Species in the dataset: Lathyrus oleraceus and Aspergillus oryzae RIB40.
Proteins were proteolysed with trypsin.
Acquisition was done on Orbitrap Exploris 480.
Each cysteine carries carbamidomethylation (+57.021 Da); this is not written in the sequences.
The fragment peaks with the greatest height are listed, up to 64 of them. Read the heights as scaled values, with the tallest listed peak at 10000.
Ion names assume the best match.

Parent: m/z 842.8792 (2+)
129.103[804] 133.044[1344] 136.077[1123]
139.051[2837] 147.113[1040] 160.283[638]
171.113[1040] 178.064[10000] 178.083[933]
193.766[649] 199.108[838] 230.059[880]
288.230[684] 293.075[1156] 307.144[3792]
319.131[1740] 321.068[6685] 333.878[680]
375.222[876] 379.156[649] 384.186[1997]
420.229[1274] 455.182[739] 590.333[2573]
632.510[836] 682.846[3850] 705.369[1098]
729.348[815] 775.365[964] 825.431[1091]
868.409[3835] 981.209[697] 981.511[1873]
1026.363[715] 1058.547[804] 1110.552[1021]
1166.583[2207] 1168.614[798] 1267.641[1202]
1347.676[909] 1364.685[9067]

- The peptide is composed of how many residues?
  A total of 14 residues.

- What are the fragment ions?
  y1	147.113
y2	307.144
y3	420.229
y5	590.333
y6	705.369
y7	868.409
y8	981.511
y10	1166.583
y11	1267.641
y12	1364.685
y12++	682.846
b2	321.068
y1-H2O	129.103
y12-NH3	1347.676
a1	133.044
a2	293.075
internal-GL	171.113
internal-PT	199.108
internal-PTGQ	384.186
imm(Y)	136.077

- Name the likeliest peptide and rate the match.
  * CCPTGQIYDGLICK, probability 0.99

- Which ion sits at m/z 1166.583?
  The peak at m/z 1166.583 comes from y10, that is, the last 10 residues (GQIYDGLICK), charge 1+.

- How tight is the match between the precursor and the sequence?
  theoretical_mz=842.8782; error=+1.2 ppm.